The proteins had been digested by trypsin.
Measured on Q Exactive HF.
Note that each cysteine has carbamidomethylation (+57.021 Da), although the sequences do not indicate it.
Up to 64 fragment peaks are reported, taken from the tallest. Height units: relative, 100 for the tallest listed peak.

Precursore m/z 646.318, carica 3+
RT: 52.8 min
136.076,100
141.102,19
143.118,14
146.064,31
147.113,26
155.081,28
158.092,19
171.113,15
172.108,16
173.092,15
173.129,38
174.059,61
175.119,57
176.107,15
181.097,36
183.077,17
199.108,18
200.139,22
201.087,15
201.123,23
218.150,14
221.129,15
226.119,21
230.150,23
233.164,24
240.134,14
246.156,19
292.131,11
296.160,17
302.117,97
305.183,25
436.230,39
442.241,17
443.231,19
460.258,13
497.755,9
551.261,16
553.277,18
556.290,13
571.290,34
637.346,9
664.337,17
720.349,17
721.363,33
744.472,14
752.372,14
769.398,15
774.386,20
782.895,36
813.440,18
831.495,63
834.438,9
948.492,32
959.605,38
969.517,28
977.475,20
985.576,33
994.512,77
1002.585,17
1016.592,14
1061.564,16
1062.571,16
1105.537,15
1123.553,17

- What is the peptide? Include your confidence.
  (ac)-MQAPPTFQPQNVNHGTK
Assignment confidence: near certain, 99%

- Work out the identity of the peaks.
  - 147.113: y1
- 305.183: y3
- 442.241: y4
- 556.290: y5
- 769.398: y7
- 994.512: y9
- 497.755: y9++
- 782.895: y14++
- 174.059: b1
- 302.117: b2
- 230.150: y2-H2O
- 637.346: y6-H2O
- 752.372: y7-NH3
- 977.475: y9-NH3
- 1105.537: y10-NH3
- 553.277: y10-NH3++
- 774.386: y14-NH3++
- 146.064: a1
- 296.160: int PPT
- 443.231: int PPTF
- 571.290: int PPTFQ

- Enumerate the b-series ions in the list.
  b1 and b2.

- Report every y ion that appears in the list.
  y1, y3, y4, y5, y7, y9 and y14.